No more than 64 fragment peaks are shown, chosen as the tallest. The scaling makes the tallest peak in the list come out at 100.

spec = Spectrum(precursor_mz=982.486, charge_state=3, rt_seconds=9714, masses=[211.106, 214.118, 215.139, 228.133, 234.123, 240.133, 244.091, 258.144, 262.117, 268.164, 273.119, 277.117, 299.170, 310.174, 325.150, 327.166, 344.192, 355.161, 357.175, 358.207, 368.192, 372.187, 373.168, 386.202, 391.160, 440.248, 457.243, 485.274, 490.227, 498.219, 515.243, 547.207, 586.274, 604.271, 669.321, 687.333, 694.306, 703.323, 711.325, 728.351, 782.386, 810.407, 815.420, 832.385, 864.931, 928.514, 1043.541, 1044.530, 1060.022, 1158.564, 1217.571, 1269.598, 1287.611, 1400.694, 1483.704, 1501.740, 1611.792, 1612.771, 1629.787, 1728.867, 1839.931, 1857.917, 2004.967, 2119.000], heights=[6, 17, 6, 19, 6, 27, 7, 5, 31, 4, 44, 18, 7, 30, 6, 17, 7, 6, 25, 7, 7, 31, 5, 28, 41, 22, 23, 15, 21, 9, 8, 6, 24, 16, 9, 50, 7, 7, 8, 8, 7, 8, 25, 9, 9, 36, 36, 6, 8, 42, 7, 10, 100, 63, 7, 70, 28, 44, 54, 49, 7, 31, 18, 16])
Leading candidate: VSANLENVNFEVQTIEDDLKTEFYK
Conf.: 99%
Runners-up: n/a
Modified residues: none
Elemental formula: C131H201N31O46
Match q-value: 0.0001
Precursor neutral mass: 2944.436 Da
Annotated peaks: {"int. NV": 214.118, "int. TI": 215.139, "int. NL": 228.133, "int. NF-CO": 234.123, "b3-H2O": 240.133, "int. EN": 244.091, "b3": 258.144, "int. NF": 262.117, "int. SAN": 273.119, "int. FE": 277.117, "int. ANL": 299.170, "y2": 310.174, "a4": 344.192, "b4-NH3": 355.161, "int. NLE": 357.175, "b4": 372.187, "int. SANL": 386.202, "int. NFE": 391.160, "y3": 457.243, "b5": 485.274, "int. VNFE": 490.227, "y5-H2O": 669.321, "y5": 687.333, "b7-NH3": 711.325, "b7": 728.351, "b8-NH3": 810.407, "y6": 815.420, "y14++": 864.931, "y7": 928.514, "y8": 1043.541, "y17++": 1060.022, "y9": 1158.564, "b11": 1217.571, "y10-H2O": 1269.598, "y10": 1287.611, "y11": 1400.694, "y12-H2O": 1483.704, "y12": 1501.740, "y13-H2O": 1611.792, "y13-NH3": 1612.771, "y13": 1629.787, "y14": 1728.867, "y15-H2O": 1839.931, "y15": 1857.917, "y16": 2004.967, "y17": 2119.000}

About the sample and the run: Protease: trypsin. The instrument was Q Exactive Plus.